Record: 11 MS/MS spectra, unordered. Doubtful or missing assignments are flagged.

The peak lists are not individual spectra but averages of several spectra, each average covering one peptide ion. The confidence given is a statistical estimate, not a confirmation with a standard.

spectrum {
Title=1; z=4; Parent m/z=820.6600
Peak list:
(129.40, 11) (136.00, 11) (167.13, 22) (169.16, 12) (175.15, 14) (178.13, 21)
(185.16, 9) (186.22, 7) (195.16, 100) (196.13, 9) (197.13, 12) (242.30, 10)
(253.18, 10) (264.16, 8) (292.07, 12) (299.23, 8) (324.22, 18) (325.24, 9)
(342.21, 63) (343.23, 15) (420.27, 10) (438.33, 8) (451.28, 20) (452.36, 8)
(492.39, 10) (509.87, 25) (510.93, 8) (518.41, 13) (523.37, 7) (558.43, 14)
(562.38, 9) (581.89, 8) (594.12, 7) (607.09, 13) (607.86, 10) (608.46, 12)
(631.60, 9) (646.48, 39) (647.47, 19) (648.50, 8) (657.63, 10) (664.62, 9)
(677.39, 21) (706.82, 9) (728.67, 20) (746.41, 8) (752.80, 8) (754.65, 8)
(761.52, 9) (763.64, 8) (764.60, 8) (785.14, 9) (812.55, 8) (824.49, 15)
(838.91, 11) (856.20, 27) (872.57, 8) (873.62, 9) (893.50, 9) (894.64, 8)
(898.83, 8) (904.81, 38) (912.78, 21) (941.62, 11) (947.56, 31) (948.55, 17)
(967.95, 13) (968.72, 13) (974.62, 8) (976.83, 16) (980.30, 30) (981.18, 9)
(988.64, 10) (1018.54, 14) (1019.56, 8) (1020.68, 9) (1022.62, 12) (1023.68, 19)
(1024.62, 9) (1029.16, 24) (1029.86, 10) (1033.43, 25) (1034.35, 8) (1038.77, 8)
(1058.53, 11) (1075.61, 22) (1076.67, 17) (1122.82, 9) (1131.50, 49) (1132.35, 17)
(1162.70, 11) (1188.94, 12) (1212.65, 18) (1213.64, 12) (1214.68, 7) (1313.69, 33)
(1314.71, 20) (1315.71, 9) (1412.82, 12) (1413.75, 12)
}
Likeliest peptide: GHFPEPTHDPVIQIAN[Deamidated]LVTHQGEDQPFVR [weak, 50%]; else GHFPEPTHDPVIQ[Deamidated]IANLVTHQGEDQPFVR [very weak, 35%]; else GHFPEPTHDPVIQIANLVTHQ[Deamidated]GEDQPFVR [very weak, 10%]
Too few site-determining ions to place the modification firmly.
Marked peaks, assuming the first:
195.16: b2
342.21: b3
1131.50: y20²⁺
646.48: y5
904.81: y24³⁺
1313.69: y11
947.56: y8
509.87: b9²⁺
167.13: a2
1075.61: y9
728.67: b13²⁺
1314.71: y11 13C
647.47: y5 13C
1212.65: y10
1076.67: y9 13C
948.55: y8 13C
558.43: b10²⁺
175.15: y1
1018.54: b9
518.41: y4
1213.64: y10 13C
1412.82: y12
1413.75: y12 13C
1058.53: y9-NH3
657.63: y11²⁺
761.52: y6
785.14: b14²⁺
664.62: b12²⁺
763.64: y13²⁺
1019.56: b9 13C

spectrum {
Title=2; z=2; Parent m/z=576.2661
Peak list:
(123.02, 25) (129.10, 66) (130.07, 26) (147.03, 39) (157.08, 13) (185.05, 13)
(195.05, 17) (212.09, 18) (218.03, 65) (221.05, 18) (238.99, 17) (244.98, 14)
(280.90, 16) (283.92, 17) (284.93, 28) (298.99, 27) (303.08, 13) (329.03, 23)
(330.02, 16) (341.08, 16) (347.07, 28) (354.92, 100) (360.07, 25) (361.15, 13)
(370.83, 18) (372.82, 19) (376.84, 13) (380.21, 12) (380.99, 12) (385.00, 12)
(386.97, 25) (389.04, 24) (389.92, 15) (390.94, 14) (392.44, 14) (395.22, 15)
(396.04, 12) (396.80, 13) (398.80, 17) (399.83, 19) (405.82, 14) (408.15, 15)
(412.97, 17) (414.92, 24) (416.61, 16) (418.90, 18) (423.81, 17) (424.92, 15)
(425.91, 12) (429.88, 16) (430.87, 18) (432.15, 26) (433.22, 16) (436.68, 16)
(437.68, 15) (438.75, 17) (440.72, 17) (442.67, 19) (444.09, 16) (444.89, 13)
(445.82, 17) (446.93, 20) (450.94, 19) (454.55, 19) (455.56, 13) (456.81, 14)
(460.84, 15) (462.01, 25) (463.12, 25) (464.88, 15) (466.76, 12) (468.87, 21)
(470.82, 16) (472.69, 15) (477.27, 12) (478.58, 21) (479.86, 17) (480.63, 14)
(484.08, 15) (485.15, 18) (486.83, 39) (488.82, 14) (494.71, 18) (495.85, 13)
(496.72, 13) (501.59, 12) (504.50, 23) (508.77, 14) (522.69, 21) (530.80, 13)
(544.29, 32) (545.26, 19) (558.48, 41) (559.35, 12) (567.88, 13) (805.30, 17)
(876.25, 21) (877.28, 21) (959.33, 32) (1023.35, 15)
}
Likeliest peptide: KM[Oxidation]AEVDDEAK [very strong, 99%]
Marked peaks:
129.10: y1-H2O
218.03: y2
147.03: y1
347.07: b3 or y3
329.03: b3-H2O
876.25: y8
805.30: y7
438.75: y8²⁺
444.09: y4-H2O
1023.35: y9

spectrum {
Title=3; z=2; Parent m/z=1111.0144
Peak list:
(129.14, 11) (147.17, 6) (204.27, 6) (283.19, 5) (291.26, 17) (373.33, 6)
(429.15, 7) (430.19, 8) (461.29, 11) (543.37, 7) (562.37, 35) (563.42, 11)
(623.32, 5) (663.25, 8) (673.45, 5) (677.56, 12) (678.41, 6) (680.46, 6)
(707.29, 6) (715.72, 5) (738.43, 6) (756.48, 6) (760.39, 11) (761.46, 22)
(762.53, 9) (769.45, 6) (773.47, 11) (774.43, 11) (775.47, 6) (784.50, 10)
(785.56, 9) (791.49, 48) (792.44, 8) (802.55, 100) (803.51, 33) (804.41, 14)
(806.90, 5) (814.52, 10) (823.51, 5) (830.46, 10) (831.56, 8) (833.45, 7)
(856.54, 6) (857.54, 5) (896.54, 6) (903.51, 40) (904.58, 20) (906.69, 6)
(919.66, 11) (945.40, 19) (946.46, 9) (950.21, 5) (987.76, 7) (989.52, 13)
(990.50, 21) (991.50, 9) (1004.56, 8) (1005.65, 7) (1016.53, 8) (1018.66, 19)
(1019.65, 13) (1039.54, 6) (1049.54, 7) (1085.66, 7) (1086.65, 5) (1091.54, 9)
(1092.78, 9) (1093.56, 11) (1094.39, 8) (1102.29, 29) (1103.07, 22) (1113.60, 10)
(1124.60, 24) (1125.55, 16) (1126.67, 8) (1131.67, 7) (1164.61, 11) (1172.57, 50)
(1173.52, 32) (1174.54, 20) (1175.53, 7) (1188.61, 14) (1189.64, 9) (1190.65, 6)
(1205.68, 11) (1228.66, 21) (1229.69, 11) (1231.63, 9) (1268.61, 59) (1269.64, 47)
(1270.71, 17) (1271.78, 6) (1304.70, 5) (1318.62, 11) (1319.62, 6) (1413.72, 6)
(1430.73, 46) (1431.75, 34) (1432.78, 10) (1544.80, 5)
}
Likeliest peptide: KSEGSSSQPQNTSPEDTGLSGK [very strong, 99%]
Marked peaks:
791.49: b8
1430.73: y14
903.51: y9
562.37: y6
1431.75: y14 13C
1102.29: precursor-H2O²⁺
990.50: y10
904.58: y9 13C
291.26: y3
1188.61: y12-NH3
461.29: y5
773.47: b8-H2O
1205.68: y12
563.42: y6 13C
1318.62: b13
129.14: y1-H2O
1113.60: b11-NH3
830.46: b16²⁺
991.50: y10 13C
1231.63: b12
1189.64: y12-NH3 13C
1091.54: y11
792.44: b8 13C
1016.53: b10
663.25: b7
1319.62: b13 13C
204.27: y2
1413.72: y14-NH3
147.17: y1
823.51: y16²⁺
1544.80: b15

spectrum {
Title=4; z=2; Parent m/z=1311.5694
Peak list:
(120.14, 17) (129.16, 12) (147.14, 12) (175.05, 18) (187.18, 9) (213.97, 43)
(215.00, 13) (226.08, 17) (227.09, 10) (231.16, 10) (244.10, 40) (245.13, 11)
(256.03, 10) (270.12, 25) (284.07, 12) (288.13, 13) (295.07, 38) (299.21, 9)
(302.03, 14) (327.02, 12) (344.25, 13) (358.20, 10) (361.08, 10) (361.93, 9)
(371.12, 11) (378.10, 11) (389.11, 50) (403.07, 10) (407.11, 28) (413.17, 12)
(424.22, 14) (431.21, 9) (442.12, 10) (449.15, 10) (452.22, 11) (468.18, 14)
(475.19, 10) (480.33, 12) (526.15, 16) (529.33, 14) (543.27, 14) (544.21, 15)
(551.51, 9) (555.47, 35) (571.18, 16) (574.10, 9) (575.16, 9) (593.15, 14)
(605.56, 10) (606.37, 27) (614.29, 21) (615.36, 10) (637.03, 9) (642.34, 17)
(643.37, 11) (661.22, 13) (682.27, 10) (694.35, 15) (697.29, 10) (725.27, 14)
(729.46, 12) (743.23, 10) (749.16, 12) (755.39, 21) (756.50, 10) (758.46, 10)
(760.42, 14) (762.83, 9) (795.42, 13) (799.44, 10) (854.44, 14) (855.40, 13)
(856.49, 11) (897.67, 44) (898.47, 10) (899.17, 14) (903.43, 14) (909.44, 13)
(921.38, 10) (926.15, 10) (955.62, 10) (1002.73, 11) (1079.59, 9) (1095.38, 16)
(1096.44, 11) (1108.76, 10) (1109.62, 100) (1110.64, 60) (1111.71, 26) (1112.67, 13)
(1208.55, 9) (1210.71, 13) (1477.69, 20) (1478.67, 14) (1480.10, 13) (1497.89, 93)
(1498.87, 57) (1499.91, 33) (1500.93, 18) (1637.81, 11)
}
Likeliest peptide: FM[Oxidation]FEGDELC[Carbamidomethyl]GPDIWNTTWYPK [strong, 90%]
Marked peaks:
389.11: y3-H2O
244.10: y2
295.07: b2
407.11: y3
1477.69: y12
226.08: y2-H2O
1095.38: y8
571.18: b4
694.35: y5
424.22: b3-H2O
593.15: y4
725.27: b6-H2O
543.27: a4
1478.67: y12 13C
909.44: y7
795.42: y6
147.14: y1
1096.44: y8 13C
1637.81: y13
442.12: b3
743.23: b6
1208.55: y9

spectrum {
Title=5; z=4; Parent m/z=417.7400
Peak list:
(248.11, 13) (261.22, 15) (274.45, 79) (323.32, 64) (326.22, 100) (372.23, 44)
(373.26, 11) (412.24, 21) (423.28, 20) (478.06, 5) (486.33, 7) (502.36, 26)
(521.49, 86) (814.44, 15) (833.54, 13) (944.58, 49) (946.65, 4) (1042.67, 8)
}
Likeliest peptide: FVGLLPPLDAPHHVR [strong, 90%]
Marked peaks:
521.49: y9²⁺
323.32: y5²⁺
944.58: y8
502.36: a5
412.24: y11-H2O³⁺ or y11-NH3³⁺
814.44: y7-NH3

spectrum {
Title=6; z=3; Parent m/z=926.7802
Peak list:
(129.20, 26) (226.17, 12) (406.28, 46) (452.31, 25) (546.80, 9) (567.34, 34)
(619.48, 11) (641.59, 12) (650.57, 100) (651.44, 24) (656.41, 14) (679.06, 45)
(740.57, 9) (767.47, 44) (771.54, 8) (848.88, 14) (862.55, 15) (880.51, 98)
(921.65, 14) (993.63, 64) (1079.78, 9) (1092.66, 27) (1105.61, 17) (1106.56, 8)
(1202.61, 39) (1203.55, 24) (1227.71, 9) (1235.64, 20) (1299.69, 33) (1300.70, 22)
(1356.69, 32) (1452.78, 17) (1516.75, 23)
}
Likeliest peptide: GLPGPAEDSLILVC[Carbamidomethyl]GPPGMM[Oxidation]NHISGDK [weak, 45%]; else GLPGPAEDSLILVC[Carbamidomethyl]GPPGM[Oxidation]MNHISGDK [weak, 45%]
Too few site-determining ions to place the modification firmly.
Marked peaks, assuming the first:
650.57: y12²⁺
406.28: y4
679.06: y13²⁺
1202.61: y11
1299.69: y12
1356.69: y13
129.20: y1-H2O
1203.55: y11 13C
1516.75: y14
1300.70: y12 13C
1105.61: y10
656.41: y6
921.65: y17²⁺
1227.71: y23²⁺
740.57: b15²⁺
1106.56: y10 13C

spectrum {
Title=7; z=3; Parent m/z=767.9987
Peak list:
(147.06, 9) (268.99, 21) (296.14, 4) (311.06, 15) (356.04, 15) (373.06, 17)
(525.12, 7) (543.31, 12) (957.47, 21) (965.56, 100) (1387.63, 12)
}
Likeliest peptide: GNNSPNTDN[Deamidated]GHTDNTASVKDDK [weak, 45%]; else GNNSPN[Deamidated]TDNGHTDNTASVKDDK [very weak, 10%]; else GNNSPNTDNGHTDN[Deamidated]TASVKDDK [very weak, 5%]
Too few site-determining ions to place the modification firmly.
Marked peaks, assuming the first:
965.56: y18²⁺
268.99: b3-NH3
373.06: b4
356.04: b4-NH3
1387.63: y13
147.06: y1

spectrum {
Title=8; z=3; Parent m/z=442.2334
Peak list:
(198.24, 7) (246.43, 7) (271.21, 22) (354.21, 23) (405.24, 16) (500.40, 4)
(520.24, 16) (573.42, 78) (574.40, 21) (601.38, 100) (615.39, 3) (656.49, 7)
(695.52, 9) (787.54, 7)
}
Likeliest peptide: HSESPITGLDIR [strong, 90%]
Marked peaks:
573.42: y5
354.21: b3
271.21: y2-NH3
574.40: y5 13C
405.24: b8²⁺
520.24: b5-H2O
787.54: y7
656.49: y6-H2O

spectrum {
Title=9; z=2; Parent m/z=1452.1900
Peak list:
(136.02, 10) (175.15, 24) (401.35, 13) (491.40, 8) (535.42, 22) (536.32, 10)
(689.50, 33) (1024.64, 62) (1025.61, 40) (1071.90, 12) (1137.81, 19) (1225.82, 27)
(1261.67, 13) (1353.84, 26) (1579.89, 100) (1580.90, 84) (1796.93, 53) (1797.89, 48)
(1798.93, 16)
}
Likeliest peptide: FTSAQVSDTGLGC[Carbamidomethyl]PEESLSFTSNSILR [strong, 90%]
Marked peaks:
1579.89: y14
1580.90: y14 13C
1024.64: y9
1796.93: y16
1797.89: y16 13C
1025.61: y9 13C
689.50: y6
1353.84: y12
175.15: y1
535.42: b5
1137.81: y10
401.35: y3
536.32: b5 13C

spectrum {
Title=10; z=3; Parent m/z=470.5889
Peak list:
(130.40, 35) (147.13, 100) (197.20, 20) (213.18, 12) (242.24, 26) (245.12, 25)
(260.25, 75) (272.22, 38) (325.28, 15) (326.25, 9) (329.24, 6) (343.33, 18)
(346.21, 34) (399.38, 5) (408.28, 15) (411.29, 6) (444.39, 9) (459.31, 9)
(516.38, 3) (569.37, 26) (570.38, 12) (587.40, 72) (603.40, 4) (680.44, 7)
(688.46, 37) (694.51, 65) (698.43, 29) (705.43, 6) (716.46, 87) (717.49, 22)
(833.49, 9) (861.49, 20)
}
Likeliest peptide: KITEDEYISAIK [very strong, 99%]
Marked peaks:
147.13: y1
716.46: b6
260.25: y2
587.40: b5
694.51: y6
698.43: b6-H2O
242.24: b2
569.37: b5-H2O
717.49: b6 13C
861.49: b7-H2O
343.33: b3
325.28: b3-H2O
444.39: a4

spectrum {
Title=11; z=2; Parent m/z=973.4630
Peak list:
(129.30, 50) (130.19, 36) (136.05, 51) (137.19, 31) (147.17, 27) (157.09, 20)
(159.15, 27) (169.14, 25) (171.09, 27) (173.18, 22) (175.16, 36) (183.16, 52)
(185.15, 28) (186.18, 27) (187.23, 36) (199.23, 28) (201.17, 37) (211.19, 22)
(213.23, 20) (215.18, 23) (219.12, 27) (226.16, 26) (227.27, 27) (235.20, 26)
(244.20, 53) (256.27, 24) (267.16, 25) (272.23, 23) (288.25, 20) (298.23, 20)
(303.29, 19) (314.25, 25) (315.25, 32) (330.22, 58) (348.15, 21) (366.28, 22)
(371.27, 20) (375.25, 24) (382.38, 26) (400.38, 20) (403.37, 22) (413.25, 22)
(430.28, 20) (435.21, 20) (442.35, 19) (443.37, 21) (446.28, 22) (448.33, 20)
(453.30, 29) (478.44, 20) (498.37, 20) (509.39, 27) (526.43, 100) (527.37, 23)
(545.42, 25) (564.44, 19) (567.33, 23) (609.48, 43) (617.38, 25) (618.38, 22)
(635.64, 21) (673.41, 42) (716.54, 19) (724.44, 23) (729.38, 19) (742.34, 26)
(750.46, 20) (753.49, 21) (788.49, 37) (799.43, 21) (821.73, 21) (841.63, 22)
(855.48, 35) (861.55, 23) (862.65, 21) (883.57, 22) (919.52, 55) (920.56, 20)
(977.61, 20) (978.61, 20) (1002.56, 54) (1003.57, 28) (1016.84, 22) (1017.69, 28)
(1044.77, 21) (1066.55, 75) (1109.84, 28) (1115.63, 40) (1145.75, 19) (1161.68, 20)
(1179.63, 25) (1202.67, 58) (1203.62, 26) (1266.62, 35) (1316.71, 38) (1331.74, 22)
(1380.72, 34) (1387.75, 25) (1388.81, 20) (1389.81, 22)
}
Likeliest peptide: ISFFANSLFMDM[Oxidation]PNAPK [very strong, 99%]
Marked peaks:
526.43: y5
1066.55: y9
330.22: b3-H2O
919.52: y8
244.20: y2
183.16: b2-H2O
673.41: y6
201.17: b2
788.49: y7
1266.62: y11
1380.72: y12
315.25: y3
147.17: y1
509.39: y5-NH3
1179.63: y10
527.37: y5 13C
173.18: a2
348.15: b3
298.23: y3-NH3
750.46: b7-NH3
920.56: y8 13C

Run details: The origin of the sample is Zea mays. The method of fragmentation was HCD. Low-resolution MS/MS; allow 0.5 m/z on fragment masses.